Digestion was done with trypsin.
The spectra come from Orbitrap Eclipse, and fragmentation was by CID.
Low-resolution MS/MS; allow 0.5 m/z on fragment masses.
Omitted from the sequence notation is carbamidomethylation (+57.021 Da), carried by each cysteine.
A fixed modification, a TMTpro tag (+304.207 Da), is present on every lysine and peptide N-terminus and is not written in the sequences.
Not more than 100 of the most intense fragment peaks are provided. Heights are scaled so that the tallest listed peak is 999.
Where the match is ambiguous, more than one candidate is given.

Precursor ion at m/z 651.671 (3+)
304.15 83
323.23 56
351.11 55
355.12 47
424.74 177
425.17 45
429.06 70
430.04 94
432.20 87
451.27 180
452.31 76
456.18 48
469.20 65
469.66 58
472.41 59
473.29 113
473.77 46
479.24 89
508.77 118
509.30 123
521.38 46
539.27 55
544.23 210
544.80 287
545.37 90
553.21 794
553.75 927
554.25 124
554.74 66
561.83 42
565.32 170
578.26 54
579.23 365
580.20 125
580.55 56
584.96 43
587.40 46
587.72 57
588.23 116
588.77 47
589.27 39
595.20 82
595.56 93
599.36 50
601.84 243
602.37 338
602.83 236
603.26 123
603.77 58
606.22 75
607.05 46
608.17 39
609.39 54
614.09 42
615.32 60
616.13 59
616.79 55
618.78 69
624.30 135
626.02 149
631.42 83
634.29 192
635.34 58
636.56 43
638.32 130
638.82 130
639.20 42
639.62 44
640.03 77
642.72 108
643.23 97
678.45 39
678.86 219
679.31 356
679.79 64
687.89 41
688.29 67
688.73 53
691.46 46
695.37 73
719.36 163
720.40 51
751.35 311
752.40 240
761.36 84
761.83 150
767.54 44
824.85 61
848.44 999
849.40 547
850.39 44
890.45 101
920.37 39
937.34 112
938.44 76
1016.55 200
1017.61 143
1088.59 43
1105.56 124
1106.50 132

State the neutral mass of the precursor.
1951.991 Da, obtained as 3 × (m/z − 1.00728).

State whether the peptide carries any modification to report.
No modifications to list.

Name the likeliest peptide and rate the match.
VDSLEPAWTAFQER
How sure: 0.99

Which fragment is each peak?
848.44	b5
553.75	y9++
849.40	b5 M+1
579.23	y4
751.35	y6
601.84	b8++
678.86	b10-H2O++
1016.55	b7
719.36	b4
761.83	b11++
1017.61	b7 M+1
580.20	y4 M+1
1105.56	y9
508.77	b7++
937.34	y7
432.20	y3
304.15	y2
938.44	y7 M+1
606.22	b3
469.20	y7++
720.40	b4 M+1
687.89	b10++

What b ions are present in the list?
b3, b4, b5, b7, b8, b10 and b11.

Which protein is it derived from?
Uncharacterized protein (KY5_7515, A0A291QM40), residues 83 to 96.

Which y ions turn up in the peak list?
y2, y3, y4, y6, y7 and y9.